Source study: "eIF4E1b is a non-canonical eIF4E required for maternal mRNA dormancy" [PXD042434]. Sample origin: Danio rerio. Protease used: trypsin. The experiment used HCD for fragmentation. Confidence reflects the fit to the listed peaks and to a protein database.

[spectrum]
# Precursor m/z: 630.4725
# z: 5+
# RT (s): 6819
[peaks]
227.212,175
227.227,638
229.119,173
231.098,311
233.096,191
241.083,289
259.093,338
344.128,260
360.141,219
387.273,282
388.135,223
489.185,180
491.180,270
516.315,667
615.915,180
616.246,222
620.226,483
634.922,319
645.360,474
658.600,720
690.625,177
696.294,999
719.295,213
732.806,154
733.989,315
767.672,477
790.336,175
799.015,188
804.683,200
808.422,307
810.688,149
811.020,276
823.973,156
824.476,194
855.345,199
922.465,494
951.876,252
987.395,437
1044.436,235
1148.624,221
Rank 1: MTEEEVETLLAGHEDANGC[+45.9877]INYEELVR plus a calcium ion in place of two protons (+37.947 Da), site not determined (0.40)
Measured neutral mass: 3147.326 Da
Identified fragments:
229.119,internal-EV
231.098,internal-TE
233.096,b2
241.083,internal-EE-H2O
259.093,internal-EE
344.128,b3-H2O
360.141,internal-TEE
387.273,y3
388.135,internal-EEE
489.185,internal-TEEE
491.180,b4
516.315,y4
615.915,y15^3
616.246,y15^3 iso1
620.226,b5
634.922,y16^3
645.360,y5
658.600,y17^3
696.294,y18^3
719.295,b6
733.989,y19^3
767.672,y20^3
808.422,y6
810.688,y21^3
811.020,y21^3 iso1
922.465,y7
951.876,y16^2
987.395,y17^2